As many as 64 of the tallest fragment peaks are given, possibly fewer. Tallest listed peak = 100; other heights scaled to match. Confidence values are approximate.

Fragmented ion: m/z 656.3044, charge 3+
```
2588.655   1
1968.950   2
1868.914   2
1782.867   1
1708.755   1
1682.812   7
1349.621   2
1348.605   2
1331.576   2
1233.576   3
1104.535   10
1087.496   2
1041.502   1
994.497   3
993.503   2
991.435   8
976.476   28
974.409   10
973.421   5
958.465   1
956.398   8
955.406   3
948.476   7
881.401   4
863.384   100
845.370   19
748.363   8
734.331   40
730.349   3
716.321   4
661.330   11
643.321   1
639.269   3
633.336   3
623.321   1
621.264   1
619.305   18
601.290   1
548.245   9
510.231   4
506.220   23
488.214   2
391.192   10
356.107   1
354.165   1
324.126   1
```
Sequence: E[Dehydrated]LEGHISDLQEDLDSER
ID confidence: 0.20
Also possible: ELE[Dehydrated]GHISDLQEDLDSER [0.20]; another sequence or form [0.60]
The fragments leave the site open.
Precursor neutral mass: 1965.891 Da
Fragment annotation, assuming the first:
```
2588.655   1 "unassigned"
1968.950   2 "unassigned"
1868.914   2 "unassigned"
1782.867   1 "unassigned"
1708.755   1 "unassigned"
1682.812   7 "unassigned"
1349.621   2 "unassigned"
1348.605   2 "b12"
1331.576   2 "b12-NH3"
1233.576   3 "b11"
1104.535   10 "b10"
1087.496   2 "b10-NH3"
1041.502   1 "unassigned"
994.497   3 "unassigned"
993.503   2 "unassigned"
991.435   8 "y8"
976.476   28 "b9"
974.409   10 "y8-NH3"
973.421   5 "y8-H2O"
958.465   1 "b9-H2O"
956.398   8 "unassigned"
955.406   3 "unassigned"
948.476   7 "a9"
881.401   4 "unassigned"
863.384   100 "b8"
845.370   19 "b8-H2O"
748.363   8 "b7"
734.331   40 "y6"
730.349   3 "b7-H2O"
716.321   4 "y6-H2O"
661.330   11 "b6"
643.321   1 "b6-H2O"
639.269   3 "unassigned"
633.336   3 "a6"
623.321   1 "unassigned"
621.264   1 "unassigned"
619.305   18 "y5"
601.290   1 "y5-H2O"
548.245   9 "b5"
510.231   4 "unassigned"
506.220   23 "y4"
488.214   2 "y4-H2O"
391.192   10 "y3"
356.107   1 "unassigned"
354.165   1 "b3"
324.126   1 "unassigned"
```

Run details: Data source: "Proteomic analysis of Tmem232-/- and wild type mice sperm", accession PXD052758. In terms of species, the sample is from Mus musculus. Conditions of this sample: material: sperm from caudal epididymis; time: 8 weeks old; multiplexed genotypes: Tmem232 knockout and wild type. The protease here was trypsin. Instrument | timsTOF Pro. Processing: isotope clusters collapsed and converted to charge 1; other peaks left as measured.